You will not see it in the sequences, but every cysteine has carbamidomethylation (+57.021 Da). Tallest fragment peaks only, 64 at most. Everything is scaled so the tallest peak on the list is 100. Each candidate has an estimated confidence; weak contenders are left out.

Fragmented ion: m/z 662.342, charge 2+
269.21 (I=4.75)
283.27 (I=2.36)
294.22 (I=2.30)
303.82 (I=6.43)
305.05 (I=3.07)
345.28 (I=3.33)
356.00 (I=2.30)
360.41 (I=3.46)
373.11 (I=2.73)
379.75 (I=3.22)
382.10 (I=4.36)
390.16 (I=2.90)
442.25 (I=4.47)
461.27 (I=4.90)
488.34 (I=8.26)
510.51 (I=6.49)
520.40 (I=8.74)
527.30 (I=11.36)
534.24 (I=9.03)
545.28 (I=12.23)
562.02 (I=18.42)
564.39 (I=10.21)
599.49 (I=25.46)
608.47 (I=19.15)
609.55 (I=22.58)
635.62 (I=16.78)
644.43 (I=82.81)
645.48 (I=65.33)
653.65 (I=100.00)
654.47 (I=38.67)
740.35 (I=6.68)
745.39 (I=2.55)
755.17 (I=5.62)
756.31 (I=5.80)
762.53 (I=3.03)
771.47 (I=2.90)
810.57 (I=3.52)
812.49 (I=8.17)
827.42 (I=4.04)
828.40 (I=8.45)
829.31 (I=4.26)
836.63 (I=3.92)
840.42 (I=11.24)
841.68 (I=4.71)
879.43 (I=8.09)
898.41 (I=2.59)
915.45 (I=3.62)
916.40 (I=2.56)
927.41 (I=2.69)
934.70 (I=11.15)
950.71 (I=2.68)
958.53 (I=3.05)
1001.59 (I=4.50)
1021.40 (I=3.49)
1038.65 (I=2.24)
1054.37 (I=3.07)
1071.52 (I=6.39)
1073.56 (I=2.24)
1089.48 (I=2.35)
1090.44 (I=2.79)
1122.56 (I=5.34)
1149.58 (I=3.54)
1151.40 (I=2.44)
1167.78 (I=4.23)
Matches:
1) RLQNSYTASQR (99%)
Monoisotopic mass: 1322.6691 Da
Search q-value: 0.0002
Source protein: Tight junction-associated protein 1 (TJAP1, Q5JTD0)
Order not fixed by the main ion series: L2-N4, S9-R11
Identified fragments: 390.16 = y3, 461.27 = y4, 812.49 = y7, 1167.78 = y10, 599.49 = b5, 762.53 = b6, 934.70 = b8, 545.28 = y5-NH3, 745.39 = b6-NH3, 653.65 = prec-H2O^2+

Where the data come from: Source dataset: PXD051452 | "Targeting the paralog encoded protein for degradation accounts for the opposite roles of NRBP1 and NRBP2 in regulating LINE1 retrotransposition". The origin of the sample is Homo sapiens. The study asks how the paralogous pseudokinases NRBP1 and NRBP2 regulate LINE1 retrotransposition. Endogenous NRBP1/2 was immunoprecipitated from MCF-7 cells with an antibody recognising both proteins and compared with a normal rabbit IgG control, in three replicates, to define the interactome. Sample conditions: strain: MCF-7; material: cells; extract: immunoprecipitate, in-gel trypsin digest. Proteolytic enzyme: trypsin. Fragments were measured at unit resolution, so match them within 0.5 m/z.